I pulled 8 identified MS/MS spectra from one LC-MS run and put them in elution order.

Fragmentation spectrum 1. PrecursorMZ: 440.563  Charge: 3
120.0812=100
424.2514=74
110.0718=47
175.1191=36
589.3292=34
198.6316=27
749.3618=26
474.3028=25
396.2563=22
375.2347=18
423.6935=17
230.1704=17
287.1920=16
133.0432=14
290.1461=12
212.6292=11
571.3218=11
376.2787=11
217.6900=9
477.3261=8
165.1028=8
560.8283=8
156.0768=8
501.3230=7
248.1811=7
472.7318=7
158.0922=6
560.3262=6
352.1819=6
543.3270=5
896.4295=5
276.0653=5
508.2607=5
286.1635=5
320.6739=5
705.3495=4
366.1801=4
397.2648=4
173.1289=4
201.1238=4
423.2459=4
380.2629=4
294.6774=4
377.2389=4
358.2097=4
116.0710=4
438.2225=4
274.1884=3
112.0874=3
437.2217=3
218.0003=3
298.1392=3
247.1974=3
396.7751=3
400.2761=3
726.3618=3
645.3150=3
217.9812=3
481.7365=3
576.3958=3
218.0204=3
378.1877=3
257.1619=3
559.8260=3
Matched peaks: 110.0718 imm H, 112.0874 imm R-NH3, 120.0812 imm F, 133.0432 imm C(cam), 158.0922 y1-NH3, 173.1289 internal-VT-CO, 175.1191 y1, 201.1238 internal-VT, 212.6292 b2^2, 230.1704 cleaved tag, 257.1619 y2-NH3, 274.1884 y2, 276.0653 internal-C(cam)D, 286.1635 b3^2, 287.1920 b1, 358.2097 y3-NH3, 366.1801 b4^2, 375.2347 y3, 396.2563 a2, 423.6935 b5^2, 424.2514 b2, 474.3028 y4, 543.3270 a3, 571.3218 b3, 589.3292 y5, 749.3618 y6, 896.4295 y7
Proposed sequence: (tmt)-GHFC(cam)DVTVR (confidence 0.99)
Share of listed intensity explained: 71%

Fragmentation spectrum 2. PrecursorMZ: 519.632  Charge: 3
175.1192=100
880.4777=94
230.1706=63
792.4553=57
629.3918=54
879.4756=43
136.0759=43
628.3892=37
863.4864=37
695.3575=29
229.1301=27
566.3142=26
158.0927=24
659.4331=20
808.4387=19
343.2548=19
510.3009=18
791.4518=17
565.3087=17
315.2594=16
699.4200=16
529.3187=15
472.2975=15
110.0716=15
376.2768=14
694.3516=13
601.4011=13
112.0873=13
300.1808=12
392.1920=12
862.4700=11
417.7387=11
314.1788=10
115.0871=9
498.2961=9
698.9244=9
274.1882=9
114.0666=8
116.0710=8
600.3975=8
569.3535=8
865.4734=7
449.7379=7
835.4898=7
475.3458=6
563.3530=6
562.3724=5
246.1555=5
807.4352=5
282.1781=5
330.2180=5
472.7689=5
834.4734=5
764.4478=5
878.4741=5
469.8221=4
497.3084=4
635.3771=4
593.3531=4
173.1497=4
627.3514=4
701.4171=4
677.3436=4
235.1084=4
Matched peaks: 110.0716 imm H, 230.1706 cleaved tag, 314.1788 b3^2, 330.2180 y4^2, 376.2768 y1, 449.7379 b6^2, 475.3458 y2, 562.3724 y3, 563.3530 b3-CH4SO, 627.3514 b3, 659.4331 y4, 834.4734 b6-CH4SO
Proposed sequence: (tmt)-M(ox)LHVGDPSVK(tmt) (confidence 0.90)
Share of listed intensity explained: 14% | Protein: Plakophilin-2 (Pkp2, F1M7L9) | Position in protein: 670-679

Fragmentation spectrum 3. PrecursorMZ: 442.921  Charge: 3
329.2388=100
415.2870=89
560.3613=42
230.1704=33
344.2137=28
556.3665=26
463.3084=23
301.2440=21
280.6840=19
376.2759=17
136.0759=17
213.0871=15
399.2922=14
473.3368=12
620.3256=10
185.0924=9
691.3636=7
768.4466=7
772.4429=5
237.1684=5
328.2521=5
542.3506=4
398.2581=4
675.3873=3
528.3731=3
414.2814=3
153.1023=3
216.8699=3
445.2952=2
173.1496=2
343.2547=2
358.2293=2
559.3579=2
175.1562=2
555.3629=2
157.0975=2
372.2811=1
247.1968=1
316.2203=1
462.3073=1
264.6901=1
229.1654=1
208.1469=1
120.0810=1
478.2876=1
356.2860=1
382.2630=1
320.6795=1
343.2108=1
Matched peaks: 120.0810 imm F, 136.0759 imm Y, 230.1704 cleaved tag, 237.1684 y2^2, 358.2293 b1, 376.2759 y1, 620.3256 b3, 691.3636 b4
Proposed sequence: (tmt)-QFDAYPK(tmt) (confidence 0.90)
Share of listed intensity explained: 17% | Protein: Endoplasmic reticulum-Golgi intermediate compartment protein (Ergic3, D3ZU83) | Position in protein: 64-70

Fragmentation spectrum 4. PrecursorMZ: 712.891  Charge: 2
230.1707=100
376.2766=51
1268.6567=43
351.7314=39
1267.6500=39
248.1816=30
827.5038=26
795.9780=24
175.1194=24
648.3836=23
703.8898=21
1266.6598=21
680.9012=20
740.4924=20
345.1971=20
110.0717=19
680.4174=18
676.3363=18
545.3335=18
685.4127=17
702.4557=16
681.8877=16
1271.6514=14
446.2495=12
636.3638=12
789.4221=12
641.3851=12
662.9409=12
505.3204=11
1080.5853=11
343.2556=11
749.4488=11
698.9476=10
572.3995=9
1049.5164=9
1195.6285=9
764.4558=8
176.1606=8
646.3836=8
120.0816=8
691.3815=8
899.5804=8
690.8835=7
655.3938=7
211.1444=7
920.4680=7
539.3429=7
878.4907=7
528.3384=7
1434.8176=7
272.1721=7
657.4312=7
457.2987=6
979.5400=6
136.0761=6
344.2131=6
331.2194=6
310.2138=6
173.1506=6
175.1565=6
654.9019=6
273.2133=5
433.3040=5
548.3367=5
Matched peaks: 230.1707 cleaved tag, 345.1971 b1, 376.2766 y1, 446.2495 b2, 505.3204 y2, 636.3638 y3, 676.3363 b4, 703.8898 p-H2O^2, 749.4488 y4, 789.4221 b5, 878.4907 y5, 920.4680 b6, 979.5400 y6, 1049.5164 b7, 1080.5853 y7
Proposed sequence: (tmt)-DTTELMEK(tmt) (confidence 0.99)
Share of listed intensity explained: 32%

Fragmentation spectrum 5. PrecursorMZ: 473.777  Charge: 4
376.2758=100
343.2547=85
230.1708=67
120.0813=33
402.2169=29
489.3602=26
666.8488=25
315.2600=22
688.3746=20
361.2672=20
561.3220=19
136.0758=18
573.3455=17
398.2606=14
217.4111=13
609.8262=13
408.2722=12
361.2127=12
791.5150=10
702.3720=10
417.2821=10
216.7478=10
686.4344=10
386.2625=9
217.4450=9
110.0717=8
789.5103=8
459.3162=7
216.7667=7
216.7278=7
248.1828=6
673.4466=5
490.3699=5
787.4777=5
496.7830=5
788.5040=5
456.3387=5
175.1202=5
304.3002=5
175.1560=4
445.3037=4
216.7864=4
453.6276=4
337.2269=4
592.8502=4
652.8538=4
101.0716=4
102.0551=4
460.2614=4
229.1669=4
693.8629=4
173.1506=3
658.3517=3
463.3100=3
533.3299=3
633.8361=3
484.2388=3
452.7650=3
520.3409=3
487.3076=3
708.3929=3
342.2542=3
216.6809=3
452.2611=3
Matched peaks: 101.0716 imm Q, 102.0551 imm E, 120.0813 imm F, 136.0758 imm Y, 230.1708 cleaved tag, 376.2758 y1, 398.2606 b2, 489.3602 y2, 496.7830 b6^2, 533.3299 a3, 561.3220 b3, 592.8502 y8^2, 609.8262 b8^2, 666.8488 b9^2, 702.3720 b10^2, 708.3929 b4
Proposed sequence: (tmt)-PAYFQRPENALK(tmt) (confidence 0.99)
Share of listed intensity explained: 44% | Protein: Eukaryotic translation initiation factor 3 subunit A (Eif3a, Q1JU68) | Position in protein: 2-13

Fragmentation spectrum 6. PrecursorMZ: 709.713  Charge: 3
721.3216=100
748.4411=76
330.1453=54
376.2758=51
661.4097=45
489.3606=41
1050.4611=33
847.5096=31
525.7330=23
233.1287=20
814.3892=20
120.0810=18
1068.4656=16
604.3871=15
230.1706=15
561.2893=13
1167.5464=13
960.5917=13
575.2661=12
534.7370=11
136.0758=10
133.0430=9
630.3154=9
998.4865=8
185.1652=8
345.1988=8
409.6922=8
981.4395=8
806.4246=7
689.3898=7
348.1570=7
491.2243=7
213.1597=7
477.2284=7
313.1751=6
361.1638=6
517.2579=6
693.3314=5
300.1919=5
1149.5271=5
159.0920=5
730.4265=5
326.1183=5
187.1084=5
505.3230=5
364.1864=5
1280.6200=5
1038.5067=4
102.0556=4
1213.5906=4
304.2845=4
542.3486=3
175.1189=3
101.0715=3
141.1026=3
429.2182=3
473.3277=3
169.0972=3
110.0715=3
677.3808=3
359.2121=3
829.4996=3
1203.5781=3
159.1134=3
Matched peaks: 102.0556 imm E, 133.0430 imm C(cam), 136.0758 imm Y, 159.1134 internal-SV-CO, 169.0972 internal-SV-H2O, 185.1652 internal-VL-CO, 187.1084 internal-SV, 213.1597 internal-VL, 230.1706 cleaved tag, 300.1919 internal-SVL, 330.1453 internal-PYS-H2O, 348.1570 internal-PYS, 359.2121 b1, 376.2758 y1, 489.3606 y2, 561.2893 b3, 604.3871 y3, 661.4097 y4, 693.3314 a4, 721.3216 b4, 730.4265 y5-H2O, 748.4411 y5, 829.4996 y6-H2O, 847.5096 y6, 960.5917 y7, 981.4395 b6, 1050.4611 b7-H2O, 1068.4656 b7, 1149.5271 b8-H2O, 1167.5464 b8, 1280.6200 b9
Proposed sequence: (tmt)-EMAC(cam)PYSVLVSGDIK(tmt) (confidence 0.99)
Share of listed intensity explained: 72%

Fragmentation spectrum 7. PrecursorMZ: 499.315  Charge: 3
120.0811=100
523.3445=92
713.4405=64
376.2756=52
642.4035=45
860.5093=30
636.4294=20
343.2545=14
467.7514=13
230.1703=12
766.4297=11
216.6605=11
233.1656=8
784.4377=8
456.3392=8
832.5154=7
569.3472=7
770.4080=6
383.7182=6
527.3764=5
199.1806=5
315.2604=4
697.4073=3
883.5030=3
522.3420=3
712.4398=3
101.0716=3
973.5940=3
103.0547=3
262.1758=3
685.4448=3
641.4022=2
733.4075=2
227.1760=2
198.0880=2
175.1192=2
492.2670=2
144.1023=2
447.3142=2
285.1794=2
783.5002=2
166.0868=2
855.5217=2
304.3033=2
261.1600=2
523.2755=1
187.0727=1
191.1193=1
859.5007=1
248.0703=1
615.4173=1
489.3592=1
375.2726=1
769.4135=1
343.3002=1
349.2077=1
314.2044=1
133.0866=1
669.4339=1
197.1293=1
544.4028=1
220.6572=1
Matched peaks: 120.0811 imm F, 187.0727 internal-AD, 230.1703 cleaved tag, 233.1656 internal-FL-CO, 261.1600 internal-FL, 262.1758 y2^2, 315.2604 a1, 343.2545 b1, 376.2756 y1, 456.3392 b2, 523.3445 y2, 527.3764 b3, 636.4294 y3, 642.4035 b4, 685.4448 a5, 713.4405 b5, 783.5002 y4, 832.5154 a6, 860.5093 b6, 973.5940 b7
Proposed sequence: (tmt)-IIADAFLFK(tmt) (confidence 0.99)
Share of listed intensity explained: 79% | Protein: Isopentenyl-diphosphate Delta-isomerase 1 (Idi1, O35760) | Position in protein: 199-207

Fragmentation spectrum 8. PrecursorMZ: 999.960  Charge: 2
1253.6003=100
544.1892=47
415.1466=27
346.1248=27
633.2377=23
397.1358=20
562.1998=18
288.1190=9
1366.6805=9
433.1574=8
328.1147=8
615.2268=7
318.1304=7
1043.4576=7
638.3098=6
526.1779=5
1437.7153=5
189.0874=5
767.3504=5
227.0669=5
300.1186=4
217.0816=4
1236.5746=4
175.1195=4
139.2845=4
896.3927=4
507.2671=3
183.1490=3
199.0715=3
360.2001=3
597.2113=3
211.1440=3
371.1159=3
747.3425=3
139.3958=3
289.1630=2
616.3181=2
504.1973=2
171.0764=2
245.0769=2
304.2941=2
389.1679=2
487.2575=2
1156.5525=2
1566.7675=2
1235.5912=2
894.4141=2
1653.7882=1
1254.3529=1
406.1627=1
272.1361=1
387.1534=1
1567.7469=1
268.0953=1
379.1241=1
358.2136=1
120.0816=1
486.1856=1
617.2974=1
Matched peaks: 120.0816 imm F, 171.0764 internal-TS-H2O, 175.1195 y1, 183.1490 internal-IP-CO, 189.0874 internal-TS, 211.1440 internal-IP, 217.0816 a2, 227.0669 b2-H2O, 245.0769 b2, 272.1361 y2-NH3, 288.1190 internal-SEA, 289.1630 y2, 318.1304 a3, 328.1147 b3-H2O, 346.1248 b3, 358.2136 internal-PIF, 360.2001 y3, 389.1679 internal-TSEA, 406.1627 internal-FEE, 415.1466 b4-H2O, 433.1574 b4, 487.2575 internal-PIFE, 507.2671 y4, 544.1892 b5-H2O, 562.1998 b5, 615.2268 b6-H2O, 633.2377 b6, 638.3098 y5, 747.3425 internal-PIFEEM, 767.3504 y6, 896.3927 y7, 1043.4576 y8, 1156.5525 y9, 1235.5912 y10-H2O, 1236.5746 y10-NH3, 1253.6003 y10, 1366.6805 y11, 1437.7153 y12, 1566.7675 y13, 1653.7882 y14
Proposed sequence: (ac)-SDTSEAIPIFEEMFANR (confidence 0.99)
Share of listed intensity explained: 86%

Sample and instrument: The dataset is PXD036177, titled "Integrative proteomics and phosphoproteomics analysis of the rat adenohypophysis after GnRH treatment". This sample is of Rattus norvegicus origin. Recorded for this sample: material: adenohypophysis; multiplexed conditions: negative control and GnRH (gonadorelin) treated. Enzymatic digestion was performed using trypsin. The measurements used Q Exactive HF as the mass spectrometer and HCD for fragmentation.